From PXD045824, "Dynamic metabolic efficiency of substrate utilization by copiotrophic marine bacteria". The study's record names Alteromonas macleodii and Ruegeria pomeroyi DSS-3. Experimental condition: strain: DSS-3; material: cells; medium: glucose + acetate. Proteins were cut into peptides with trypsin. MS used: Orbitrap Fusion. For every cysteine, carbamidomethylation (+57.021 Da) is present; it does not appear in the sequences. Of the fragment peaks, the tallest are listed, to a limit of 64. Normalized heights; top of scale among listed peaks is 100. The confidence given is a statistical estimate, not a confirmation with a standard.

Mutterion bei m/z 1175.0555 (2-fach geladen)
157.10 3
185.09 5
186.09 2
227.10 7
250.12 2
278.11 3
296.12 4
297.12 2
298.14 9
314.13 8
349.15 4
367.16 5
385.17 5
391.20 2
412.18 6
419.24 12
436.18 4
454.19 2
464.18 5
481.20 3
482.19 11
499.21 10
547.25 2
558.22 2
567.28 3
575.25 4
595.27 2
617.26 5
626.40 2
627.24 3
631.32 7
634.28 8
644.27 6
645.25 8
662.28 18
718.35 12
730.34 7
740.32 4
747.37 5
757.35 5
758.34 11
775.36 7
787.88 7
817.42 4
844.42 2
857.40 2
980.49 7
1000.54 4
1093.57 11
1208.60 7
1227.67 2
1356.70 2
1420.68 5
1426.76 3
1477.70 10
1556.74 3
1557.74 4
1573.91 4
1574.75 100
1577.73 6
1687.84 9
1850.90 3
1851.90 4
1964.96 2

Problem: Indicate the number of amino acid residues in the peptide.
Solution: Peptide length = 21 residues.

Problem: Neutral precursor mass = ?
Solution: 2348.096 Da, which is the difference m/z − 1.00728 multiplied by 2.

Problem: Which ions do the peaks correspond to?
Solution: [(419.24, "y3 +MIR"), (631.32, "y5 +PD"), (718.35, "y6 +S"), (817.42, "y7 +V"), (980.49, "y8 +Y"), (1093.57, "y9 +I"), (1208.60, "y10 +D"), (1420.68, "y12 +PD"), (1477.70, "y13 +G"), (1574.75, "y14 +P"), (787.88, "y14++"), (1687.84, "y15 +L"), (844.42, "y15++"), (1850.90, "y16 +Y"), (185.09, "b2 +SP"), (314.13, "b3 +E"), (385.17, "b4 +A"), (499.21, "b5 +N"), (662.28, "b6 +Y"), (775.36, "b7 +L"), (730.34, "y13-H2O++"), (1556.74, "y14-H2O"), (1557.74, "y14-NH3"), (296.12, "b3-H2O"), (367.16, "b4-H2O"), (481.20, "b5-H2O"), (482.19, "b5-NH3"), (644.27, "b6-H2O"), (645.25, "b6-NH3"), (757.35, "b7-H2O"), (758.34, "b7-NH3"), (157.10, "a2"), (634.28, "a6"), (747.37, "a7"), (186.09, "AN internal"), (227.10, "PE internal"), (250.12, "NY-CO internal"), (278.11, "NY internal"), (298.14, "PEA internal"), (349.15, "ANY internal"), (391.20, "NYL internal"), (412.18, "PEAN internal"), (575.25, "PEANY internal"), (595.27, "PGPDDI internal"), (1851.90, "y16 M+1")]

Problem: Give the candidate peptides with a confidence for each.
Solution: SPEANYLPGPDDIYVSPDMIR
Chance of being right: 99%
Looks chimeric with: VGGNYGEVFAQNIGESTPIGLAR/2 at m/z 1175.10, with y6 626.40, y10 1000.54, y12 1227.67, y14 1426.76